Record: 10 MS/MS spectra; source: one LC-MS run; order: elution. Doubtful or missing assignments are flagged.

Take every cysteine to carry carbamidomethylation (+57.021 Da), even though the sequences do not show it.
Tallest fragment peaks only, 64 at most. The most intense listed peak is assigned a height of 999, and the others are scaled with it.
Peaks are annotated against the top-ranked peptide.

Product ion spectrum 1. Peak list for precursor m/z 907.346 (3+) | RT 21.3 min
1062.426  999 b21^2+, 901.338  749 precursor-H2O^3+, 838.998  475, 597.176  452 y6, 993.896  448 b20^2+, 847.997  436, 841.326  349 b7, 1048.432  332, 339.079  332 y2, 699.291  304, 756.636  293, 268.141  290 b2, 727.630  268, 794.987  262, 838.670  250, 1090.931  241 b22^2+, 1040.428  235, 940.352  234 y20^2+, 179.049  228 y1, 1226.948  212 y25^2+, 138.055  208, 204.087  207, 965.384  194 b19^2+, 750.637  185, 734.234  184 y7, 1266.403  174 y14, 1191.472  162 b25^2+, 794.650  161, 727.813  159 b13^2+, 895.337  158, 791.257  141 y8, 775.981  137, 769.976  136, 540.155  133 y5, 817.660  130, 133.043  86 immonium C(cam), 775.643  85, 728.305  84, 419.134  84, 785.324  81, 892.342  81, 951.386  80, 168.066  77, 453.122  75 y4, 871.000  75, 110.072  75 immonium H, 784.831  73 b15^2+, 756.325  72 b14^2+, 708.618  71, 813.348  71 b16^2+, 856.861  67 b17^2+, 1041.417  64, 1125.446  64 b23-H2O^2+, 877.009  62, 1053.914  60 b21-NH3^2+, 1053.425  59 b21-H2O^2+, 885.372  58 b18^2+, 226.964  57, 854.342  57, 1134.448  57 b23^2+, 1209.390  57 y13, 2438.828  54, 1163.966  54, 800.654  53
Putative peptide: [Gln->pyro-Glu]-QRPNSCDRGSGQQGGGSGCGHGSGGCC (confidence 99%)
PTMs: cyclisation to pyroglutamate on the N-terminus

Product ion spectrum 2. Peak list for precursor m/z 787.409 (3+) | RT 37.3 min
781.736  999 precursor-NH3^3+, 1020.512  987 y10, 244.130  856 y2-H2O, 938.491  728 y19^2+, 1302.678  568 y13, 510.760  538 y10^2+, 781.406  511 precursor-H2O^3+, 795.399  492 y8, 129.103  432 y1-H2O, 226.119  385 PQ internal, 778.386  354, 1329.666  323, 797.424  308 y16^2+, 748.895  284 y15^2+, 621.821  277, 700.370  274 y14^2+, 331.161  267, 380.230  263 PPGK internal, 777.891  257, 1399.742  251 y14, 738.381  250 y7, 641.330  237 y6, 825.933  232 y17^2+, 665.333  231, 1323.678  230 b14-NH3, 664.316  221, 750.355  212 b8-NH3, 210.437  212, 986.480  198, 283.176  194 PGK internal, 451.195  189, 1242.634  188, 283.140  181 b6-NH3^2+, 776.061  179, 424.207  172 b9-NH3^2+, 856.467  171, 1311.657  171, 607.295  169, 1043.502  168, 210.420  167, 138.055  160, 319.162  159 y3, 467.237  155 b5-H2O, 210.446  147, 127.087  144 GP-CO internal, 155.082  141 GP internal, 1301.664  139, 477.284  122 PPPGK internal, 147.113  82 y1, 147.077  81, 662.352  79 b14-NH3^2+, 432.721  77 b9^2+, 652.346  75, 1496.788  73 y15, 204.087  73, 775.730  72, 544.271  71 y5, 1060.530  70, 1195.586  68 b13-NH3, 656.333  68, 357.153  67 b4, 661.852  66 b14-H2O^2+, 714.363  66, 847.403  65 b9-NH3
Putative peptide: QGGNKPQGPPPPGKPQGPPPQGDK (confidence 99%)
PTMs: none

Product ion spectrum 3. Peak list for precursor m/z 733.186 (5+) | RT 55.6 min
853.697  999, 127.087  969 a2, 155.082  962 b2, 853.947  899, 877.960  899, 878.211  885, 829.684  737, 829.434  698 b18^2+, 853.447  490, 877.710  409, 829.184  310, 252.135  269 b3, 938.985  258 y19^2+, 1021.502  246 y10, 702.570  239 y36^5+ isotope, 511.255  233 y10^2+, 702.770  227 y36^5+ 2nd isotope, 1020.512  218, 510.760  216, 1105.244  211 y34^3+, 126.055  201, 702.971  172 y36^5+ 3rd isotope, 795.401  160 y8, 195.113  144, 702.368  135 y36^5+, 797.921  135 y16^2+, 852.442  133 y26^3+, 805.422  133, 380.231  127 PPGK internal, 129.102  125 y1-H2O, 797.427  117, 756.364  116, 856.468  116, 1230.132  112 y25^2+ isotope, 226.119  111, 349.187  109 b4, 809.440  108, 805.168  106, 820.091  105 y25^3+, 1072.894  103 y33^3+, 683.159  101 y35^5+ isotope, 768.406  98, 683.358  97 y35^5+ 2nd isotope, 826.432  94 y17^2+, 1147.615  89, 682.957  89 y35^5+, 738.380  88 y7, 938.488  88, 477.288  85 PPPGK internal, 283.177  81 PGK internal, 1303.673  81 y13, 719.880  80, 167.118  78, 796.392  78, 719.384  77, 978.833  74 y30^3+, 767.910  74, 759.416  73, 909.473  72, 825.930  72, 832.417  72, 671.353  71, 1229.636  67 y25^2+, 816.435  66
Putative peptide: GPPPPPGKPQGPPPQGGNKPQGPPPPGKPQ[Deamidated]GPPPQGDK (confidence 85%); alternatively none of these (confidence 15%)
PTMs: deamidation on Q30

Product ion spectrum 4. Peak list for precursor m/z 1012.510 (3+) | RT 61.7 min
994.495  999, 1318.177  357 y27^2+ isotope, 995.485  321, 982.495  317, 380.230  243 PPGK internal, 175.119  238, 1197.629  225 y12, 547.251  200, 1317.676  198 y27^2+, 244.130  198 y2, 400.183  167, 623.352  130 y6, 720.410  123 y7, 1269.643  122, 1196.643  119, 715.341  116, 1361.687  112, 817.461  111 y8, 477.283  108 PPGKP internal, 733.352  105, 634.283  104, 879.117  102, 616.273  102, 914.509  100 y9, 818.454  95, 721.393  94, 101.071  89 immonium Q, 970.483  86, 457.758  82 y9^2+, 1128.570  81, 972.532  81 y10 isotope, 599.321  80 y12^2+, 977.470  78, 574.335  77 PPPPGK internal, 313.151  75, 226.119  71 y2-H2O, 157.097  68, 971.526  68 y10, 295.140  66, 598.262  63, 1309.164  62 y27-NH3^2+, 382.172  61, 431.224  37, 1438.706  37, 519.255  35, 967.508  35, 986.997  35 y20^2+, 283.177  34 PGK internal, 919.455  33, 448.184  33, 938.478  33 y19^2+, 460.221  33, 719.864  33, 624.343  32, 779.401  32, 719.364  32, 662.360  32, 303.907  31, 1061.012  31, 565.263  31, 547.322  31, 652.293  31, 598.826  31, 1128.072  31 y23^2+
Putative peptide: SARSPPGKPQGPPPQGGNQPQ[Deamidated]GPPPPPGKPQ (confidence 35%); alternatively SARSPPGKPQGPPPQGGNQ[Deamidated]PQGPPPPPGKPQ (confidence 20%); alternatively SARSPPGKPQGPPPQGGN[Deamidated]QPQGPPPPPGKPQ (confidence 15%); alternatively SARSPPGKPQGPPPQ[Deamidated]GGNQPQGPPPPPGKPQ (confidence 15%)

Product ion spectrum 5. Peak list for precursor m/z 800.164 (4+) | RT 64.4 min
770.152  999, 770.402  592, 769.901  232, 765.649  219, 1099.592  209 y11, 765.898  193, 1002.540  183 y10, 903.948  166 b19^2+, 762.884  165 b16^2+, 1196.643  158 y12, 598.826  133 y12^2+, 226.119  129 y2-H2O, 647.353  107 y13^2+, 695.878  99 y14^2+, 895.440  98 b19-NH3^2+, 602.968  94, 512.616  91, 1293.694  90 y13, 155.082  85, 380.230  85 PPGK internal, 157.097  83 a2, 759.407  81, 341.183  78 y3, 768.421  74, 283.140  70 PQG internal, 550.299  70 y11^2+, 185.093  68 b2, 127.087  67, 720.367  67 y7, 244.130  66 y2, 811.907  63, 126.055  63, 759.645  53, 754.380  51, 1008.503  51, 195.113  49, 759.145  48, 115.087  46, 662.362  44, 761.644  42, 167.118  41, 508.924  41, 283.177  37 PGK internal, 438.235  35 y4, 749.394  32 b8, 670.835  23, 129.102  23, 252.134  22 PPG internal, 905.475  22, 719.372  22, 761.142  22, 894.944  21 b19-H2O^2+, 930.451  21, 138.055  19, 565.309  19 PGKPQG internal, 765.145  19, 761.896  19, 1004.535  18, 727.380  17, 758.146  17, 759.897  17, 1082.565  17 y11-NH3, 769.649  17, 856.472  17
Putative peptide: SPPGKPQGPPPQGGNQPQGPPPPPGKPQGPPPQ with an M+1 precursor (confidence 90%)
PTMs: none

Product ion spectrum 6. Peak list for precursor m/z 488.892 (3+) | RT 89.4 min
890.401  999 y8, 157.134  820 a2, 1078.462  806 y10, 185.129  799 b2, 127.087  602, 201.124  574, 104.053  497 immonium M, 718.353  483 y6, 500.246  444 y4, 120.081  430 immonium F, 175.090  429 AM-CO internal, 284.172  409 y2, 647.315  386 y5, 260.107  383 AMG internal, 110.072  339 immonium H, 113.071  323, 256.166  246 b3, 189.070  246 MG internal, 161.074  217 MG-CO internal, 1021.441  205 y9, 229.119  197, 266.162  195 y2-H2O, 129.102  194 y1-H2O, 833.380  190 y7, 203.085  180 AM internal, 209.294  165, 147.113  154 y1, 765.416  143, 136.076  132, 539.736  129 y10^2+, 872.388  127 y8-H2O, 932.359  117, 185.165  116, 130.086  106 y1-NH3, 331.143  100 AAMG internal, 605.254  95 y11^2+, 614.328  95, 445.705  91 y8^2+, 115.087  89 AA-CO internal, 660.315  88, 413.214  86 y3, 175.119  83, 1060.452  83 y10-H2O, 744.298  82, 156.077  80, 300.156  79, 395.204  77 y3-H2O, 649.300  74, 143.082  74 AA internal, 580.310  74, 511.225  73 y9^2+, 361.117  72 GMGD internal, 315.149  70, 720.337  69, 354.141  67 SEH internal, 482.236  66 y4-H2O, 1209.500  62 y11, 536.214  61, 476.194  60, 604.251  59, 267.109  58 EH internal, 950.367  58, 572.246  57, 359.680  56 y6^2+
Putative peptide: LAAMGMGDAFSEHK (confidence 99%)
PTMs: none

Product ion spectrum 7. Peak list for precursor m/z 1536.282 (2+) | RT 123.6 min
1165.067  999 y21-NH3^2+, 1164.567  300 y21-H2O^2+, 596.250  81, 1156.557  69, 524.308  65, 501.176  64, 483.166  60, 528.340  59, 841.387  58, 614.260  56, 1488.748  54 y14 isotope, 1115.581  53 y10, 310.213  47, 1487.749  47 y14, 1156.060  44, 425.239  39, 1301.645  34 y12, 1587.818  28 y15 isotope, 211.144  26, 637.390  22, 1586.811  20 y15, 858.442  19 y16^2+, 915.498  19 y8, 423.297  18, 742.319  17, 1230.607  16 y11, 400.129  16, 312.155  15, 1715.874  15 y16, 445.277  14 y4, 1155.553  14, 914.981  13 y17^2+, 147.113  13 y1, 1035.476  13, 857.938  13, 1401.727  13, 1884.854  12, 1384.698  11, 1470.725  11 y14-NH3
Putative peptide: IENIKKQCQTLQ[Deamidated]VSVADAEQRGENALK (confidence 35%); alternatively IENIKKQCQTLQVSVADAEQRGENALK with an M+1 precursor (confidence 20%); alternatively IENIKKQCQ[Deamidated]TLQVSVADAEQRGENALK (confidence 15%); alternatively IENIKKQ[Deamidated]CQTLQVSVADAEQRGENALK (confidence 15%); alternatively none of these (confidence 15%)

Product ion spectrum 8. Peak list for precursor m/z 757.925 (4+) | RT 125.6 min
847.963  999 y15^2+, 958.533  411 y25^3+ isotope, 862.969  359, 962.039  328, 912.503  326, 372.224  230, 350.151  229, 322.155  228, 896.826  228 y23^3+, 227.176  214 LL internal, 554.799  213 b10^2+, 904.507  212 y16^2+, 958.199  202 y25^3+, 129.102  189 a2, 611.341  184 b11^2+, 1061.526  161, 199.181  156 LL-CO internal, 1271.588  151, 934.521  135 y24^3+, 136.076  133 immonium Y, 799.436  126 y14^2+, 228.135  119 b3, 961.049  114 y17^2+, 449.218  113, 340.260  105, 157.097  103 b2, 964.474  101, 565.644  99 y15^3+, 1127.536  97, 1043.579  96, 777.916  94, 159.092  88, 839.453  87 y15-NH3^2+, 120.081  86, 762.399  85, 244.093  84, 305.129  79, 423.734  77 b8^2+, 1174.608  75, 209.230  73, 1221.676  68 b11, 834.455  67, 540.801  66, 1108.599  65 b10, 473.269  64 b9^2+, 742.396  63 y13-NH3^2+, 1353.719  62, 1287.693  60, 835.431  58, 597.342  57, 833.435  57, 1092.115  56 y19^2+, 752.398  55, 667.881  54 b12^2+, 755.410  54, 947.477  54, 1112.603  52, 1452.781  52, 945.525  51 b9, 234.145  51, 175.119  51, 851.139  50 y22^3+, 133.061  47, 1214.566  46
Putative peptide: GVALHRPDVYLLPPAREQLNLRESATI (confidence 90%)
PTMs: none

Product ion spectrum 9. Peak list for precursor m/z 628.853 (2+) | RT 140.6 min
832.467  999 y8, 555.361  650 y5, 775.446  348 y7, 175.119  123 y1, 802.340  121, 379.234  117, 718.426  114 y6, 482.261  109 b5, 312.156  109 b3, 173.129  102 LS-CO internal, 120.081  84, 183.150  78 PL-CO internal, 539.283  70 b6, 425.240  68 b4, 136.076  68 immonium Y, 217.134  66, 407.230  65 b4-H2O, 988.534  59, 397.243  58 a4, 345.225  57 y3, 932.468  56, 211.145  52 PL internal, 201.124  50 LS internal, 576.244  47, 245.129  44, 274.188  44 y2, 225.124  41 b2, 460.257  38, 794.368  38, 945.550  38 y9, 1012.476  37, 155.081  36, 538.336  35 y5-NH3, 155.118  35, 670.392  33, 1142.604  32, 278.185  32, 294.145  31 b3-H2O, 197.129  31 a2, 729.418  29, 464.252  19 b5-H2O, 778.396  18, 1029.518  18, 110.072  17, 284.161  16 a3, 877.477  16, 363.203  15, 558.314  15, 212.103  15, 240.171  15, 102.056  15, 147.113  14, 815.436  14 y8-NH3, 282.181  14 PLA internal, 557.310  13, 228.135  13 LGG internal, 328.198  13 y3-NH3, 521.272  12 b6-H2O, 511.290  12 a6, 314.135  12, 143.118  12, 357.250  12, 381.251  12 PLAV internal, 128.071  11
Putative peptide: [Gln->pyro-Glu]-QLSLGGYPLAVR (confidence 99%)
PTMs: cyclisation to pyroglutamate on the N-terminus

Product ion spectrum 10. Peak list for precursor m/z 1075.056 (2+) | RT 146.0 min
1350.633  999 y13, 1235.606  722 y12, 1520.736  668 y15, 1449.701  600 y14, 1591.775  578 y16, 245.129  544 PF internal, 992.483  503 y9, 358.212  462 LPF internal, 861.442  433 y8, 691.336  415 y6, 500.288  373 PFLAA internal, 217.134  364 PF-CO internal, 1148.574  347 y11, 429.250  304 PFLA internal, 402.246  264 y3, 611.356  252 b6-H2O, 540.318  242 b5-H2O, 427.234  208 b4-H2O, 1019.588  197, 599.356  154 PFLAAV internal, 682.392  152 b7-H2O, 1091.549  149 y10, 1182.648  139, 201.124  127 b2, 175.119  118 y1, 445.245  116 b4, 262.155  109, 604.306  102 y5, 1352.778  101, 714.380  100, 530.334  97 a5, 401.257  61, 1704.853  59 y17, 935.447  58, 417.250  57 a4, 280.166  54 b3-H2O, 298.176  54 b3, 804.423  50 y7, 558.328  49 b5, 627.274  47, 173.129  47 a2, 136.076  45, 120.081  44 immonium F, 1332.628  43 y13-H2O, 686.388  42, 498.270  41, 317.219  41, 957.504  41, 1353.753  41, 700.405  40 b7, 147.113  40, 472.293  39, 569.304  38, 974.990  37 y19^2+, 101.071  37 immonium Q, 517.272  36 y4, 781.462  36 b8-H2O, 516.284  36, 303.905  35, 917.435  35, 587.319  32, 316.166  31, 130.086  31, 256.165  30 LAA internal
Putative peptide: SLPFLAAVDSGVMGISSDQVR (confidence 99%)
PTMs: none

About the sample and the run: Origin (species): Homo sapiens. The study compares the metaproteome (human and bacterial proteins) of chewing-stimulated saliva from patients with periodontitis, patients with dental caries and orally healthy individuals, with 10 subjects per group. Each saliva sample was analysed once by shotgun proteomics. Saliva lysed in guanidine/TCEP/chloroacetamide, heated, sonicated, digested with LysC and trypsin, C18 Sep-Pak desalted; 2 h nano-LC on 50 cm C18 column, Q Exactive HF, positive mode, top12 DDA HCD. Recorded for this sample: material: stimulated saliva; extract: LysC and trypsin digest; method: nano-LC C18 reversed phase, Q Exactive HF, top12 DDA HCD. Peptides were fragmented with HCD.